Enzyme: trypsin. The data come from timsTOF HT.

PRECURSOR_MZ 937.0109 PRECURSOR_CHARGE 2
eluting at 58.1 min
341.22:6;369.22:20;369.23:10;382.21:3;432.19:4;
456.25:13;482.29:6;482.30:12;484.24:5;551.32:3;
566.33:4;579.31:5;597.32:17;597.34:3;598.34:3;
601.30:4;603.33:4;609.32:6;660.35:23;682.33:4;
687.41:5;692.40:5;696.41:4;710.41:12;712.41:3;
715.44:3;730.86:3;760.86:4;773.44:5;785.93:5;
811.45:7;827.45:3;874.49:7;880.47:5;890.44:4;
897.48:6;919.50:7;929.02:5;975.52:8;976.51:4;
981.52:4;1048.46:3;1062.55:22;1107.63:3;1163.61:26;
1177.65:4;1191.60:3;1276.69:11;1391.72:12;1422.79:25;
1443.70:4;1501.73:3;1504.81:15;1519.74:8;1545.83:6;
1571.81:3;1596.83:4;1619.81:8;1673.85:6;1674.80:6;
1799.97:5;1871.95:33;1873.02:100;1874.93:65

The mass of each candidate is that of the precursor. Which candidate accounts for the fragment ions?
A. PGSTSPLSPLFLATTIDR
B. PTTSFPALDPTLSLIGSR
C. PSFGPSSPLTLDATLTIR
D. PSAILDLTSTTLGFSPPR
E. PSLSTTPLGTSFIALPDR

PSAILDLTSTTLGFSPPR, choice D.

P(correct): 0.99
Fragment matches: 1873.02 is precursor, 1163.61 is y11, 660.35 is y6, 1062.55 is y10, 369.22 is b4, 597.32 is b6, 1504.81 is b15, 456.25 is y4, 1391.72 is y13, 482.30 is b5, 710.41 is b7, 1276.69 is y12, 369.23 is y3, 975.52 is y9, 874.49 is y8, 811.45 is b8, 341.22 is a4, 579.31 is b6-H2O, 692.40 is b7-H2O, 880.47 is b9-H2O, 773.44 is y7, 981.52 is b10-H2O, 603.33 is y5